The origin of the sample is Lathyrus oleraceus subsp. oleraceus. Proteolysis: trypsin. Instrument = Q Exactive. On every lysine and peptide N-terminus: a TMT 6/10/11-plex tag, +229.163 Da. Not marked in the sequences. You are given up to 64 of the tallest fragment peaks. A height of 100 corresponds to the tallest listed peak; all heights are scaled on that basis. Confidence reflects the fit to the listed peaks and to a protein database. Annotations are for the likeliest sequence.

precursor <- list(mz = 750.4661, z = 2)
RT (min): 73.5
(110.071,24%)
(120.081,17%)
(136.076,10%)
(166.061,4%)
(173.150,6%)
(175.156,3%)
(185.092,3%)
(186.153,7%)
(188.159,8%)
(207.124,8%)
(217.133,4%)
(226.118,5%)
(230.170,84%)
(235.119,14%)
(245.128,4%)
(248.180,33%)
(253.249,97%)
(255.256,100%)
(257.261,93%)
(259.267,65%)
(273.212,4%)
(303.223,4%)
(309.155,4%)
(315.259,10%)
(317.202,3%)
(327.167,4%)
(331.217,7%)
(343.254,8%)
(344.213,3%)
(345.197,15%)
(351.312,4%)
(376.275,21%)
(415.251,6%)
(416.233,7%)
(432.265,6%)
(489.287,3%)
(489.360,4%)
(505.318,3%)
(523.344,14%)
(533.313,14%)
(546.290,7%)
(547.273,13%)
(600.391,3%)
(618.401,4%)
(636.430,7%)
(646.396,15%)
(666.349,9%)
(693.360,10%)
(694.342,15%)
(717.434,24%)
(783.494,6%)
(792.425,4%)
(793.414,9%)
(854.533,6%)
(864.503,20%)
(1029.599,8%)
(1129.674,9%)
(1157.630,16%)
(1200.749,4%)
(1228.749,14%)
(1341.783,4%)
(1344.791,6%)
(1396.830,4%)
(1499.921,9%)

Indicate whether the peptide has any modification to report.
The answer is no.

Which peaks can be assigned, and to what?
376.28 is y(1), 523.34 is y(2), 636.43 is y(3), 783.49 is y(4), 854.53 is y(5), 331.22 is b(1), 432.27 is b(2), 533.31 is b(3), 646.40 is b(4), 717.43 is b(5), 864.50 is b(6), 303.22 is a(1), 505.32 is a(3), 618.40 is a(4), 1499.92 is parent, 120.08 is immonium F, 230.17 is cleaved tag

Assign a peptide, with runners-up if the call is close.
TTTLAFIFK (secure)

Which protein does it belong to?
Proteasome subunit beta (KIW84_054048, A0A9D5AE16, Pisum sativum), residues 56 to 64.

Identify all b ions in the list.
b1, b2, b3, b4, b5 and b6.